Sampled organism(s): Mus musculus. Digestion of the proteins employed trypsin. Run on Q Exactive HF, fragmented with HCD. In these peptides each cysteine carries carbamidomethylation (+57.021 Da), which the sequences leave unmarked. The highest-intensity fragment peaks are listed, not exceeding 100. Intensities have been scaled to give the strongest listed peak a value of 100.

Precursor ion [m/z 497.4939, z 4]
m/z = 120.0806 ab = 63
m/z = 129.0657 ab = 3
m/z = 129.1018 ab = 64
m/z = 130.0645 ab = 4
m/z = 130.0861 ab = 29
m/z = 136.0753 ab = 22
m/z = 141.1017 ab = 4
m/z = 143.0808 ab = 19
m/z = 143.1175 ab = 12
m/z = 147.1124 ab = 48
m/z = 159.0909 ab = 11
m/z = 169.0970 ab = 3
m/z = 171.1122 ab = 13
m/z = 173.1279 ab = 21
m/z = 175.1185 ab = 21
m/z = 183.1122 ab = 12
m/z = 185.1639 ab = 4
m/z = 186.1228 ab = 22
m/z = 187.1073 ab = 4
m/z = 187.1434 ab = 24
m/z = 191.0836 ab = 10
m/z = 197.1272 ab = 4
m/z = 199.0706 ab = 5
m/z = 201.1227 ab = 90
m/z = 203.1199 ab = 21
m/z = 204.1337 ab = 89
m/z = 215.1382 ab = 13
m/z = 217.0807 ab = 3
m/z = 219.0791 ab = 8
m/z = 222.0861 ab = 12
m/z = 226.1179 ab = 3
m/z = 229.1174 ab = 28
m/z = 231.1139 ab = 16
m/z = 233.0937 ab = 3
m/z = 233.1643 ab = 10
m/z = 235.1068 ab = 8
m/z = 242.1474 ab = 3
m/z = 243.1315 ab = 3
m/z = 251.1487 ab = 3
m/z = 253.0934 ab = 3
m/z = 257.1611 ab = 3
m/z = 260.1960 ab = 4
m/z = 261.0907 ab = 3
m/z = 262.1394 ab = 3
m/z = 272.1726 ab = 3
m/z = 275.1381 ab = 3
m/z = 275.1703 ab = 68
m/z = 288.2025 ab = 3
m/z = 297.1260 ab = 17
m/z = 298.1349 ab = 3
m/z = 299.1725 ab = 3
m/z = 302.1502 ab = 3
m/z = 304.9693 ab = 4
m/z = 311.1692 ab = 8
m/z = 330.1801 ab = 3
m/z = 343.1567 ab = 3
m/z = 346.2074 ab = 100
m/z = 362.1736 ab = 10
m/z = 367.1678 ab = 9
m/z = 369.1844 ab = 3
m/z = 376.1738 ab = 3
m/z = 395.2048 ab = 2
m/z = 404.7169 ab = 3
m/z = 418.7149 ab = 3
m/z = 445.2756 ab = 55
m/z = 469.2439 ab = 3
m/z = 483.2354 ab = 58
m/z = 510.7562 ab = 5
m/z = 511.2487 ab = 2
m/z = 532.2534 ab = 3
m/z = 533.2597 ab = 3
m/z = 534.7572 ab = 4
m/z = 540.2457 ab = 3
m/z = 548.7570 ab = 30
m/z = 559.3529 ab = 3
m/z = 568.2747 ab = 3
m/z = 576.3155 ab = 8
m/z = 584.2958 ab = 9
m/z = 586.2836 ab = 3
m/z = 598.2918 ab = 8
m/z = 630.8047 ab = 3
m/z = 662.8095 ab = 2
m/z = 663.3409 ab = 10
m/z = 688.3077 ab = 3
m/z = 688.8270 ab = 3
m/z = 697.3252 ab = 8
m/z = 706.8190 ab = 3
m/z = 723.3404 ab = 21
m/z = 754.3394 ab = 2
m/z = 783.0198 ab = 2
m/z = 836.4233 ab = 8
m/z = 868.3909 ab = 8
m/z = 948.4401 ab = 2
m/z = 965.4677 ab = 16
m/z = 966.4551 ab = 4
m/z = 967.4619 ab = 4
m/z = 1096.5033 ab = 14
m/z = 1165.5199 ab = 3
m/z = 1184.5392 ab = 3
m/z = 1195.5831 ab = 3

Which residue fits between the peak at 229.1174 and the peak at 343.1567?
Peak-to-peak difference 114.0393; matches asparagine (N), residue mass 114.0429.

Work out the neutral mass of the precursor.
M = (m/z − 1.00728) × 4 = 1985.946 Da.

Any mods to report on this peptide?
No reportable modification.

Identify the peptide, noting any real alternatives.
1) DLNKDHIEMVESMVAAGK: secure

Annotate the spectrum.
| m/z | ion |
|---|---|
| 129.0657 | int(AG) |
| 129.1018 | y1-H2O |
| 130.0861 | y1-NH3 |
| 143.0808 | int(AA) |
| 143.1175 | int(VA-CO) |
| 147.1124 | y1 |
| 171.1122 | int(VA) |
| 186.1228 | y2-H2O |
| 187.1073 | y2-NH3 |
| 191.0836 | int(SM-CO) |
| 199.0706 | int(ES-H2O) |
| 201.1227 | a2 |
| 203.1199 | int(MV-CO) |
| 204.1337 | y2 |
| 215.1382 | int(IE-CO) |
| 217.0807 | int(ES) |
| 219.0791 | int(SM) |
| 229.1174 | b2 |
| 231.1139 | int(MV) |
| 233.0937 | int(EM-CO) |
| 242.1474 | int(VAA) |
| 243.1315 | int(IE) |
| 251.1487 | int(HI) |
| 253.0934 | int(DH) |
| 257.1611 | y3-H2O |
| 261.0907 | int(EM) |
| 275.1703 | y3 |
| 299.1725 | int(VAAG) |
| 302.1502 | int(MVA) |
| 343.1567 | b3 |
| 346.2074 | y4 |
| 362.1736 | b6^2 |
| 418.7149 | b7^2 |
| 445.2756 | y5 |
| 483.2354 | b8^2 |
| 540.2457 | b9-NH3^2 |
| 548.7570 | b9^2 |
| 568.2747 | b5-H2O |
| 576.3155 | y6 |
| 586.2836 | b5 |
| 598.2918 | b10^2 |
| 662.8095 | b11^2 |
| 663.3409 | y7 |
| 697.3252 | b12-H2O^2 |
| 723.3404 | b6 |
| 836.4233 | b7 |
| 948.4401 | b8-NH3 |
| 965.4677 | b8 |
| 1096.5033 | b9 |
| 1195.5831 | b10 |

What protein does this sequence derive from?
Adenosine 5'-monophosphoramidase HINT3 (Hint3, Q9CPS6), residues 81 to 98.

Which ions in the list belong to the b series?
b2, b3, b5, b6, b7, b8, b9, b10 and b11.

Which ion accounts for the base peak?
You are looking at y4 at m/z 346.2074, which corresponds to the last 4 residues (AAGK), charge 1+.